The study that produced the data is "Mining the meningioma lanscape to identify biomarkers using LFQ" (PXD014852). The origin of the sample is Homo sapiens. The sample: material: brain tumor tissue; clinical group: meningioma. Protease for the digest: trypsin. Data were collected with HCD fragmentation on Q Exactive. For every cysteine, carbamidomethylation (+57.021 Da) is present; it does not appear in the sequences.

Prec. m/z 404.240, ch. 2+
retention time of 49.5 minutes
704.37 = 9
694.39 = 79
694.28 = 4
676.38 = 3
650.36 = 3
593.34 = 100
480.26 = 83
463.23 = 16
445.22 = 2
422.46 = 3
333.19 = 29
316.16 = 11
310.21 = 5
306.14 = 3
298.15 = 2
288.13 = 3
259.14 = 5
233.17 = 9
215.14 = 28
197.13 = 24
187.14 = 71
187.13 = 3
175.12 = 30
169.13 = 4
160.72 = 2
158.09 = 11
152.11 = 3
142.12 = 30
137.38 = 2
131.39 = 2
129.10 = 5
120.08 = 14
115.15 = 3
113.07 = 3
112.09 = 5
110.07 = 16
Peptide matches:
* ITIFGTR, secure
PTMs: none
Elemental formula: C37H62N10O10
Share of listed intensity explained: 83%
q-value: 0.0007
Protein match: Annexin A5 (ANXA5, P08758)
Measured neutral mass: 806.465 Da
Termini: one end was not made by the enzyme
Assigned peaks: 175.12 y1; 333.19 y3; 480.26 y4; 593.34 y5; 694.39 y6; 215.14 b2; 158.09 y1-17; 259.14 y2-17; 316.16 y3-17; 463.23 y4-17; 676.38 y6-18; 197.13 b2-18; 310.21 b3-18; 187.14 a2; 288.13 internal FGT-18; 306.14 internal FGT; 112.09 Imm-R-17; 120.08 Imm-F